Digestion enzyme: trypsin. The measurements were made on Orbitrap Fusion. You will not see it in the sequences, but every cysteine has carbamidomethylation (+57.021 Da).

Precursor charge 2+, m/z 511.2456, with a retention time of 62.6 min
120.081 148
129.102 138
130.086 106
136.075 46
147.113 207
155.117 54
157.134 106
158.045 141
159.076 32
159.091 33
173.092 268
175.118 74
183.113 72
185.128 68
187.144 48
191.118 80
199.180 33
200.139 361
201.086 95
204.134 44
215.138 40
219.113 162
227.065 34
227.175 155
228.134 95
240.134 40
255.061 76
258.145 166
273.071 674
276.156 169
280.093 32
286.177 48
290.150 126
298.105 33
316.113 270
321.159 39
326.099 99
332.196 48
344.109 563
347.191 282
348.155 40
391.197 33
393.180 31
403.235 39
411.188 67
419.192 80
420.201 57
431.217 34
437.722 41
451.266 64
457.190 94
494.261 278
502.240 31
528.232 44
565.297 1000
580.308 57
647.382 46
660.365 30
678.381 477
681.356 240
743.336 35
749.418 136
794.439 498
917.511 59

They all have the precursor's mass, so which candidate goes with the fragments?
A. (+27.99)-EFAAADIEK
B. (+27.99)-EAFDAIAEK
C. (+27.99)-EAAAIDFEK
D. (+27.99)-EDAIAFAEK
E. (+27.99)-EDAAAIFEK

Answer D: (+27.99)-EDAIAFAEK.

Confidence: probable
What each peak is: 565.297 y5; 273.071 b2; 344.109 b3; 678.381 y6; 347.191 y3; 494.261 y4; 316.113 a3; 173.092 AE-CO internal; 147.113 y1; 276.156 y2; 258.145 y2-H2O; 219.113 AF internal; 120.081 imm(F); 158.045 b1; 129.102 y1-H2O; 749.418 y7; 290.150 AFA internal; 157.134 AI-CO internal; 130.086 y1-NH3; 326.099 b3-H2O; 201.086 AE internal; 457.190 b4; 191.118 AF-CO internal; 419.192 AFAE internal; 255.061 b2-H2O; 185.128 AI internal; 332.196 IAF internal; 528.232 b5; 348.155 FAE internal; 403.235 AIAF internal; 502.240 precursor-H2O(2+); 660.365 y6-H2O